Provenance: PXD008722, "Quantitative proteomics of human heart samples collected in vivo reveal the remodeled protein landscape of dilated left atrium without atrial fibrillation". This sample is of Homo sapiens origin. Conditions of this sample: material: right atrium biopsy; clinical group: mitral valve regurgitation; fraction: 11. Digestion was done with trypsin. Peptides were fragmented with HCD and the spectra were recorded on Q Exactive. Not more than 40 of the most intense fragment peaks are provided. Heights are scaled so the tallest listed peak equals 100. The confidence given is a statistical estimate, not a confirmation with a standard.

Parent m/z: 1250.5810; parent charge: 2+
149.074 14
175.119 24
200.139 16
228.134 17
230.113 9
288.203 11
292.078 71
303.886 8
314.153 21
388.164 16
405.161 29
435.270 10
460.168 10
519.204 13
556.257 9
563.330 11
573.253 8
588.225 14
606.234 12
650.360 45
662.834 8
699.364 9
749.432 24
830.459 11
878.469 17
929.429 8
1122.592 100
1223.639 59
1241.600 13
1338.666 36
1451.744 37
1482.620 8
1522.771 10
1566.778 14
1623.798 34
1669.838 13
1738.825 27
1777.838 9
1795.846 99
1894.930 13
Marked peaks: y_1 +R (175.12); y_2 +L (288.20); y_3 +F (435.27); y_4 +Q (563.33); y_5 +S (650.36); y_6 +V (749.43); y_7 +E (878.47); y_9 +PF (1122.59); y_10 +T (1223.64); y_11 +D (1338.67); y_12 +I (1451.74); y_13 +D (1566.78); y_14 +G (1623.80); y_15 +N(deam) (1738.83); y_16 +G (1795.85); y_17 +V (1894.93); b_2 +MC(cam) (292.08); b_3 +I (405.16); b_4 +N (519.20); b_5 +S (606.23); y_16-H2O (1777.84); b_5-H2O (588.23); int IN-CO (200.14); int IN (228.13); int C(cam)IN (388.16)
Assignment: MC(cam)INSVGN(deam)GDIDTPFEVSQFLR [0.99]
Mods: carbamidomethylation on C2 and deamidation on N8
Monoisotopic mass: 2499.1410 Da
Mass error: +2.6 ppm
Matched intensity: 83%
Cleavages seen: 19 of 21
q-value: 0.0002
Protein: Translin-associated protein X (TSNAX, Q99598)
Protein positions: 201-222
Species: Homo sapiens
Observed mass: 2499.147 Da
Order taken from the database: M1-C2, P14-F15